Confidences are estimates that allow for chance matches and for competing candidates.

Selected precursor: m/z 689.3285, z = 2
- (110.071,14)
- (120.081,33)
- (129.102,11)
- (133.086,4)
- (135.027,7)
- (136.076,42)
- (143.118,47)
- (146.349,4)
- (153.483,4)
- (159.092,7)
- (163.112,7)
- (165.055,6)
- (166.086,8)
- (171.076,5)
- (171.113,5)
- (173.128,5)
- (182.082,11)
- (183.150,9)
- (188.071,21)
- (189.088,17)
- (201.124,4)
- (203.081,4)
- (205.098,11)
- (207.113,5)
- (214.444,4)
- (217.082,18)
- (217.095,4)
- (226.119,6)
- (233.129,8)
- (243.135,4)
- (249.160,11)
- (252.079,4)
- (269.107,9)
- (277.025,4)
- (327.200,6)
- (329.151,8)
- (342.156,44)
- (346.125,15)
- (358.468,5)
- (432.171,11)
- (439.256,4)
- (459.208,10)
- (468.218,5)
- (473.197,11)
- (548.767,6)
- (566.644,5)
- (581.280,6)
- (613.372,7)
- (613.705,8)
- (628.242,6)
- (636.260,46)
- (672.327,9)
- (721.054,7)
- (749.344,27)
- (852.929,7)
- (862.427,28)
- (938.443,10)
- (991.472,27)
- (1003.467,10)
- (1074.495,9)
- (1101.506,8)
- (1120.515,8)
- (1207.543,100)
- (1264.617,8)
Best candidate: AVSEELIYMHW, 0.99
PTMs: none
Theoretical neutral mass: 1376.6435 Da
From protein: Putative phospholipase B-like 2 (PLBD2, Q8NHP8)
Position in protein: 124-134
Order not fixed by the main ion series: A1-V2
Fragment matches:
mz,ion
205.098,y1 +W
342.156,y2 +H
473.197,y3 +M
636.260,y4 +Y
749.344,y5 +I
862.427,y6 +L
991.472,y7 +E
1120.515,y8 +E
1207.543,y9 +S
171.113,b2 +AV
143.118,a2
189.088,int. SE-CO
217.082,int. SE
243.135,int. EL
269.107,int. MH
346.125,int. SEE
432.171,int. YMH
459.208,int. SEEL
110.071,imm(H)
136.076,imm(Y)
159.092,imm(W)

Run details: Organism(s): Homo sapiens. The samples were not digested with a protease. Spectrometer: Orbitrap Ascend.